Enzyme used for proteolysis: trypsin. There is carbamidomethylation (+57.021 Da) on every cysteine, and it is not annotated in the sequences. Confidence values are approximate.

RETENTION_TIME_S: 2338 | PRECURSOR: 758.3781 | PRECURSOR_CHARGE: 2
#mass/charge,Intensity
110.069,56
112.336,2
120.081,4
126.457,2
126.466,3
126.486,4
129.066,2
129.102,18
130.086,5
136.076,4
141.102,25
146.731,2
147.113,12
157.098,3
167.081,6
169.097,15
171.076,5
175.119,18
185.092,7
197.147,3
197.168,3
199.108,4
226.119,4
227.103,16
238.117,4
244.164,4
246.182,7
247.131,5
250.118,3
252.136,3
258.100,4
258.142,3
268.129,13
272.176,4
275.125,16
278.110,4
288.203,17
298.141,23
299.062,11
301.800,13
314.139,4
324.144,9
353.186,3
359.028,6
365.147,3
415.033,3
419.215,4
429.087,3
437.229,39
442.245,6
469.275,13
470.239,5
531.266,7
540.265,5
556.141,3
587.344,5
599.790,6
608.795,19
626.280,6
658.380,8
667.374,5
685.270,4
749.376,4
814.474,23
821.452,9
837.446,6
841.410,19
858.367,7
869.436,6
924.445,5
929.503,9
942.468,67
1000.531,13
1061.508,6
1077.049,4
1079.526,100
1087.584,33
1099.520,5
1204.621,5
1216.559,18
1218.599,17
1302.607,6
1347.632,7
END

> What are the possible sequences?
* APEMSADGVANQVVK	firm

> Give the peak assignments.
y11 at 1087.584, a2 at 141.102, y8 at 814.474, b3 at 298.141, y1-H2O at 129.102, y12 at 1218.599, b2 at 169.097, y10 at 1000.531, y1 at 147.113, y9 at 929.503, y6 at 658.380, y13 at 1347.632, b9 at 858.367, y2 at 246.182, y1-NH3 at 130.086, y5 at 587.344, prec-H2O^2 at 749.376

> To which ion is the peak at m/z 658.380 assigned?
m/z 658.380: y6, the last 6 residues (ANQVVK), charge 1+.

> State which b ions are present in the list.
b2, b3 and b9.